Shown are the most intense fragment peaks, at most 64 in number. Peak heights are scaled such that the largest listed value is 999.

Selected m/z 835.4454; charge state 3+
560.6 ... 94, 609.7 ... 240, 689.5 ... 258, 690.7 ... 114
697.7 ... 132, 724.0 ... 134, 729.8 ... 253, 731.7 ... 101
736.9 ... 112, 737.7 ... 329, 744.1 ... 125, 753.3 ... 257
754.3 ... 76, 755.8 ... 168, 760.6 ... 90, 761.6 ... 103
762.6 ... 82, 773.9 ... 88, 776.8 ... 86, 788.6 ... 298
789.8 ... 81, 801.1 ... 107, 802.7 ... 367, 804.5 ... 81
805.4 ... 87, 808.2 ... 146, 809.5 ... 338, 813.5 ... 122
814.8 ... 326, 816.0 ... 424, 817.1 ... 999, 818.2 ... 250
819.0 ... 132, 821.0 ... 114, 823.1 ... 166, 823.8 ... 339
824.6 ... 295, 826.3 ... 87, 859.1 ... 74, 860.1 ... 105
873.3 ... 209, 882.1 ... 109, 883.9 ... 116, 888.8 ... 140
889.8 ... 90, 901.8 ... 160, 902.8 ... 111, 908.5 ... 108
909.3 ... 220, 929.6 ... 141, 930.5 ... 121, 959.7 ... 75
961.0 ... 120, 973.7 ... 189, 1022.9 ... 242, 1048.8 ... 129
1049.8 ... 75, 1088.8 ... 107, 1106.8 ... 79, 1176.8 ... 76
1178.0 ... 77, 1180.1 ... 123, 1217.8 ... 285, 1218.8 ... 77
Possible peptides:
1. YAQNGIIGAAQLQQFLVEVQGEK - confident, 99%
Calculated mass: 2503.3071 Da | Precursor mass error: +2.9 ppm | Intensity explained: 25% | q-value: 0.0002
Fragment annotation:
560.6 ... 94 y5, 609.7 ... 240 unassigned, 689.5 ... 258 y6, 690.7 ... 114 unassigned
697.7 ... 132 unassigned, 724.0 ... 134 unassigned, 729.8 ... 253 unassigned, 731.7 ... 101 unassigned
736.9 ... 112 unassigned, 737.7 ... 329 unassigned, 744.1 ... 125 unassigned, 753.3 ... 257 unassigned
754.3 ... 76 unassigned, 755.8 ... 168 unassigned, 760.6 ... 90 b7, 761.6 ... 103 unassigned
762.6 ... 82 unassigned, 773.9 ... 88 y13²⁺, 776.8 ... 86 unassigned, 788.6 ... 298 y7
789.8 ... 81 y7 iso1, 801.1 ... 107 unassigned, 802.7 ... 367 b15²⁺, 804.5 ... 81 unassigned
805.4 ... 87 unassigned, 808.2 ... 146 unassigned, 809.5 ... 338 unassigned, 813.5 ... 122 unassigned
814.8 ... 326 unassigned, 816.0 ... 424 unassigned, 817.1 ... 999 unassigned, 818.2 ... 250 unassigned
819.0 ... 132 unassigned, 821.0 ... 114 unassigned, 823.1 ... 166 unassigned, 823.8 ... 339 unassigned
824.6 ... 295 unassigned, 826.3 ... 87 unassigned, 859.1 ... 74 b16²⁺, 860.1 ... 105 unassigned
873.3 ... 209 y16²⁺, 882.1 ... 109 unassigned, 883.9 ... 116 unassigned, 888.8 ... 140 unassigned
889.8 ... 90 unassigned, 901.8 ... 160 y8, 902.8 ... 111 y8 iso1, 908.5 ... 108 unassigned
909.3 ... 220 unassigned, 929.6 ... 141 y17²⁺, 930.5 ... 121 unassigned, 959.7 ... 75 b10
961.0 ... 120 unassigned, 973.7 ... 189 unassigned, 1022.9 ... 242 b19²⁺, 1048.8 ... 129 y9
1049.8 ... 75 y9 iso1, 1088.8 ... 107 unassigned, 1106.8 ... 79 unassigned, 1176.8 ... 76 y10
1178.0 ... 77 unassigned, 1180.1 ... 123 b22²⁺, 1217.8 ... 285 unassigned, 1218.8 ... 77 unassigned

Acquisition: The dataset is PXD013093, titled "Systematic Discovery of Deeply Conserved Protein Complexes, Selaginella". The material is from Selaginella moellendorffii. Sample details: run type: fraction series; material: green tissue; extract: native protein extract, size exclusion chromatography; fraction: SEC fraction 05. Digested with trypsin. Analysis was carried out on Orbitrap Fusion Lumos. MS2 resolution: low (0.5 m/z tolerance).